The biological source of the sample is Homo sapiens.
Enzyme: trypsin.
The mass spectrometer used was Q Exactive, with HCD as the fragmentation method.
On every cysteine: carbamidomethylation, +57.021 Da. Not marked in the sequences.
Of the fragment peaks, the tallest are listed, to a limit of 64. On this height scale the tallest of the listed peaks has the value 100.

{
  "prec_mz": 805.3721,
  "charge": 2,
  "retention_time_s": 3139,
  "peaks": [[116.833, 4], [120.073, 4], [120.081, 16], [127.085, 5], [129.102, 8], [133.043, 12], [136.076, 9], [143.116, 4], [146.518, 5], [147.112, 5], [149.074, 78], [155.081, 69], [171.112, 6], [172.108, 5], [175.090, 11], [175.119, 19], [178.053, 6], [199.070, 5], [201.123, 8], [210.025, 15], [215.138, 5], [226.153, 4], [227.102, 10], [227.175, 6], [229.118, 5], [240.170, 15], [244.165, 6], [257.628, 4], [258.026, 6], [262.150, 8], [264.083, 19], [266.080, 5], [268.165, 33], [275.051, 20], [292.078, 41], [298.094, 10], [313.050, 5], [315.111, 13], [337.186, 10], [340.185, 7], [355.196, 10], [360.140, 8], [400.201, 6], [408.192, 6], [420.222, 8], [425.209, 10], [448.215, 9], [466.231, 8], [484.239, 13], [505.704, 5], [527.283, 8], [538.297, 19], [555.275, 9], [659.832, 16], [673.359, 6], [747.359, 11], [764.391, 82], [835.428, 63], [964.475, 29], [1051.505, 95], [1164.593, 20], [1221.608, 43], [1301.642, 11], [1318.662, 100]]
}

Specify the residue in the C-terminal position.
Arginine [R].

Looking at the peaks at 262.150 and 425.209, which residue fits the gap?
The gap equals 163.059 and corresponds to tyrosine (Y), which has a residue mass of 163.063.

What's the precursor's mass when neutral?
(m/z − 1.00728) × 2 = 1608.730 Da.

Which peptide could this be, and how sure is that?
#1 MCPGLSEAPELYSR	0.99

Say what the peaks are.
1318.662: y(12); 1051.505: y(9); 764.391: y(6); 155.081: internal-PG; 835.428: y(7); 1221.608: y(11); 292.078: b(2); 268.165: internal-PGL; 964.475: y(8); 1164.593: y(10); 175.119: y(1); 264.083: a(2); 538.297: y(4); 659.832: y(12)^2; 484.239: internal-PGLSE; 315.111: internal-CPG; 133.043: imm. C(cam); 1301.642: y(12)-NH3; 747.359: y(6)-NH3; 355.196: internal-PGLS; 227.102: internal-PE; 425.209: y(3); 555.275: internal-PGLSEA; 136.076: imm. Y; 262.150: y(2); 201.123: internal-LS; 340.185: internal-PEL; 171.112: internal-GL; 127.085: internal-PG-CO; 143.116: internal-GL-CO

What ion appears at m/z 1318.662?
That's y(12) at m/z 1318.662, in other words the last 12 residues (PGLSEAPELYSR), charge 1+.

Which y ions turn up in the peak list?
y1, y2, y3, y4, y6, y7, y8, y9, y10, y11 and y12.

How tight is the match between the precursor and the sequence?
The theoretical m/z is 805.3711, which gives an error of +1.3 ppm.

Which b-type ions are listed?
b2.